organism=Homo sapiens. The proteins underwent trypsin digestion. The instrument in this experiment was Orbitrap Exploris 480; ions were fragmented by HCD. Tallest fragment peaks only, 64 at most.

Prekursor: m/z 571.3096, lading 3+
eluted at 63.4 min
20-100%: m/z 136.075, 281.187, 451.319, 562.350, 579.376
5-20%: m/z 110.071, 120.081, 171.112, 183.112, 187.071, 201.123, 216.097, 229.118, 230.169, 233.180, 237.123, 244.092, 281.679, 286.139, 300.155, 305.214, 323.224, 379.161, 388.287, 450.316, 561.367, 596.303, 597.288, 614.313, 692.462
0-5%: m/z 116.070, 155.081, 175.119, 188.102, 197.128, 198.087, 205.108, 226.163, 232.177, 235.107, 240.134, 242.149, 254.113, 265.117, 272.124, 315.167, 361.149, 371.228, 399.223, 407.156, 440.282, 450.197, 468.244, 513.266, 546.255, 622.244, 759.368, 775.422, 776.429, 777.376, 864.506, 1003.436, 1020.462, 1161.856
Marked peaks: 451.319 = y1, 226.163 = y1++, 579.376 = y2, 692.462 = y3, 864.506 = y5, 171.112 = b2, 300.155 = b3, 399.223 = b4, 513.266 = b5, 614.313 = b6, 777.376 = b7, 1020.462 = b10, 561.367 = y2-H2O, 562.350 = y2-NH3, 281.679 = y2-NH3++, 596.303 = b6-H2O, 597.288 = b6-NH3, 759.368 = b7-H2O, 1003.436 = b10-NH3, 371.228 = a4, 187.071 = int(GE), 188.102 = int(NT-CO), 198.087 = int(NT-H2O), 201.123 = int(EV-CO), 216.097 = int(NT), 229.118 = int(EV), 235.107 = int(YA), 237.123 = int(TY-CO), 242.149 = int(LQ), 244.092 = int(AGD), 265.117 = int(TY), 286.139 = int(GEV), 315.167 = int(VNT), 361.149 = int(NTY-H2O), 379.161 = int(NTY), 407.156 = int(YAGD), 450.197 = int(NTYA), 136.075 = imm Y, 305.214 = tag ion
Match: LGEVNTYAGDLQK[+304.2071]
Reliability: very high, 99%
Elemental formula: C69[13C]7H123N17[15N]2O25; Theoretical neutral mass: 1710.9113 Da; Explained intensity: 76%; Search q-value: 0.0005; Protein: Apolipoprotein A-IV (APOA4, P06727); Taxon: Homo sapiens; Observed mass: 1710.907 Da